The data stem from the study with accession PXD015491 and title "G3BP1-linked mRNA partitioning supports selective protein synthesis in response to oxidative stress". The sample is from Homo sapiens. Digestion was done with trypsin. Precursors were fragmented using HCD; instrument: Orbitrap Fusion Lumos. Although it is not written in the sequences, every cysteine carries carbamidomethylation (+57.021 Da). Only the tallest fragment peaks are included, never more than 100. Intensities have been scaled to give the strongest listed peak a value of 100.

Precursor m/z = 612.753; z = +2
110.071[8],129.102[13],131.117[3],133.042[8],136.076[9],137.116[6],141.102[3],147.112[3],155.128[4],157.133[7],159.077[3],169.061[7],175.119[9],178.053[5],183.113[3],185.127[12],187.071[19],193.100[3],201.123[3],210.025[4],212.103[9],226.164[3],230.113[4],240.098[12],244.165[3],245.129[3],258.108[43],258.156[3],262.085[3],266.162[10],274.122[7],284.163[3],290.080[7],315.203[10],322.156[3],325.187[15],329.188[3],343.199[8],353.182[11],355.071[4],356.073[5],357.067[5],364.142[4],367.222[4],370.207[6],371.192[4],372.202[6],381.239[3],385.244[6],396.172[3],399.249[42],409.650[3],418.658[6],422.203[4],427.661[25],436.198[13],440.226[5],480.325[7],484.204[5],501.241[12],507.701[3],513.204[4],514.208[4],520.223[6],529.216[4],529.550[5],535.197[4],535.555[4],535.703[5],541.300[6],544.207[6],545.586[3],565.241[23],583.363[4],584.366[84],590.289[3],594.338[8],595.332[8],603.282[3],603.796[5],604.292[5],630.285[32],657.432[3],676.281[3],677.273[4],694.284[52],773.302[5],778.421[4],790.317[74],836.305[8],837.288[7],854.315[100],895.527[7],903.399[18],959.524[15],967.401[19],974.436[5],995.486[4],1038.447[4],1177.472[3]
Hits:
1) EGALCEENM(+15.99)R, probability 0.99
Molecular formula: C46H77N15O20S2 | Monoisotopic mass: 1223.4911 Da | Backbone bonds with an ion: 8 of 9 | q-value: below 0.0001 | Taxon: Homo sapiens | Precursor neutral mass: 1223.491 Da
Ion assignments: 175.119 = y1 | 322.156 = y2 | 436.198 = y3 | 565.241 = y4 | 694.284 = y5 | 854.315 = y6 | 427.661 = y6 2+ | 967.401 = y7 | 484.204 = y7 2+ | 1038.447 = y8 | 187.071 = b2 | 258.108 = b3 | 371.192 = b4 | 258.156 = y2-CH4SO | 372.202 = y3-CH4SO | 501.241 = y4-CH4SO | 630.285 = y5-CH4SO | 676.281 = y5-H2O | 790.317 = y6-CH4SO | 836.305 = y6-H2O | 837.288 = y6-NH3 | 418.658 = y6-H2O 2+ | 903.399 = y7-CH4SO | 974.436 = y8-CH4SO | 169.061 = b2-H2O | 240.098 = b3-H2O | 353.182 = b4-H2O | 159.077 = a2 | 230.113 = a3 | 343.199 = a4 | 133.042 = imm(C(cam))